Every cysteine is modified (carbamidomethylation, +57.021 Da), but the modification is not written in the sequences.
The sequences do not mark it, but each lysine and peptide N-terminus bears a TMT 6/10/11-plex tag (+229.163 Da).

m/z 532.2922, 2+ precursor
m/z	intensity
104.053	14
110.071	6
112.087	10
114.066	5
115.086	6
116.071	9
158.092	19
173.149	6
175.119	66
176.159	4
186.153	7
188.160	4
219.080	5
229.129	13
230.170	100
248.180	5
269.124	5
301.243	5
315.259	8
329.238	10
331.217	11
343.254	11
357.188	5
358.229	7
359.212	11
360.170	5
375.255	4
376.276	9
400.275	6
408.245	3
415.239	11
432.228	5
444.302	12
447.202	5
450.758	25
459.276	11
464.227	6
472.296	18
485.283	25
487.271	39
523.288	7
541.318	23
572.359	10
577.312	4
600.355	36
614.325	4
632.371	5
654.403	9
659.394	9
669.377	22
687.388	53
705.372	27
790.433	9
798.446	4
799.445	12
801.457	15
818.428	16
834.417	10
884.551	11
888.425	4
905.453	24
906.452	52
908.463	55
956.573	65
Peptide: EGALSMAR
Confidence in the match: near certain
Mods: only the fixed ones
Theoretical neutral mass: 1062.5695 Da
Precursor error: +0.4 ppm
Bonds covered: 6 of 7
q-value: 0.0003
Protein match: MYG1 exonuclease (MYG1, Q9HB07)
Ions assigned:
  175.119 y(1)+
  464.227 y(4)+
  577.312 y(5)+
  705.372 y(7)+
  359.212 b(1)+
  487.271 b(3)+
  600.355 b(4)+
  687.388 b(5)+
  818.428 b(6)+
  158.092 y(1)-NH3+
  229.129 y(2)-NH3+
  360.170 y(3)-NH3+
  447.202 y(4)-NH3+
  669.377 b(5)-H2O+
  331.217 a(1)+
  459.276 a(3)+
  572.359 a(4)+
  659.394 a(5)+
  790.433 a(6)+
  523.288 parent-H2O++
  104.053 imm M
  112.087 imm R-NH3
  230.170 whole tag

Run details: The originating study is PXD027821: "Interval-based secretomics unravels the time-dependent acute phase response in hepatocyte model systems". The sample is from Homo sapiens. Sample details: material: secretome (cell culture supernatant). The digest was prepared with trypsin. The peptides were measured on Q Exactive.